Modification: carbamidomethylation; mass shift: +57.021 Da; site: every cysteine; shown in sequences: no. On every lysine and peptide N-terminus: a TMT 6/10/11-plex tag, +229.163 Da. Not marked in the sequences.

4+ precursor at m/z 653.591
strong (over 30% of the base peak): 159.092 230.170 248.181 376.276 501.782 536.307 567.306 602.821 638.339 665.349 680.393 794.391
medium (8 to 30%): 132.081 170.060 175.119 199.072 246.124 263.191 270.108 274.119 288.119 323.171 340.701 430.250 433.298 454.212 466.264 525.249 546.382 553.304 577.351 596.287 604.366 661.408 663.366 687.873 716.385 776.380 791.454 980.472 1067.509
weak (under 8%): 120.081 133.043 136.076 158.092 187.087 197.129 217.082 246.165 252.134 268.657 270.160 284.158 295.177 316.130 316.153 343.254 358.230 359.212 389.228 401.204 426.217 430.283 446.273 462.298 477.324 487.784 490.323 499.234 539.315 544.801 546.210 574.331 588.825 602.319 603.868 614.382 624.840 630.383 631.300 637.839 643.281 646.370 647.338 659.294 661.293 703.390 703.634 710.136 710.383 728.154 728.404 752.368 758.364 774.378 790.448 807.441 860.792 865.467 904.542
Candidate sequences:
  EAHLPPGAMAAVGLSWEECK, probability 99%
Molecular formula: C110[13C]8H185N27[15N]2O33S2; Intensity explained: 64%; Order taken from the database: P6-G7, M9-A10
Peak identities: 567.306: b3; 602.821: b10++; 680.393: b4; 638.339: b11++; 376.276: y1; 159.092: imm. W; 536.307: y2; 230.170: whole tag; 665.349: y3; 501.782: b8++; 794.391: y4; 716.385: b13++; 323.171: internal PPGA; 525.249: y6-H2O++; 454.212: internal PPGAM; 430.250: b2; 274.119: internal SW; 776.380: y4-H2O; 246.124: internal SW-CO; 980.472: y5; 687.873: b12++; 340.701: b4++; 466.264: b7++; 1067.509: y6; 389.228: b5++; 539.315: a3; 268.657: y2++; 647.338: y3-H2O; 284.158: b3++; 359.212: b1; 133.043: imm. C(cam); 499.234: internal PGAMAA; 252.134: internal PPG; 807.441: b15-H2O++; 316.130: internal WE

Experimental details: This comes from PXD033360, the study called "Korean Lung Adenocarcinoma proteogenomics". Origin (species): Homo sapiens. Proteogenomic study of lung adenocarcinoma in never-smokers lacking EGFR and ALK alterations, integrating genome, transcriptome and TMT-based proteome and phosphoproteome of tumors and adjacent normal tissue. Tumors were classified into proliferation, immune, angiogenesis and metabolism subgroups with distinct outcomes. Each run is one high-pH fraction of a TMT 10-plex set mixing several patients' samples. Cryo-pulverized tissue lysed in 8 M urea, reduced, alkylated, LysC/trypsin digested, TMT 10-plex labelled, high-pH reversed-phase fractionated (24 fractions), nanoLC C18 50 cm, 180 min gradient, Q Exactive DDA HCD. The protease used was trypsin. Precursors were fragmented using HCD; instrument: Q Exactive.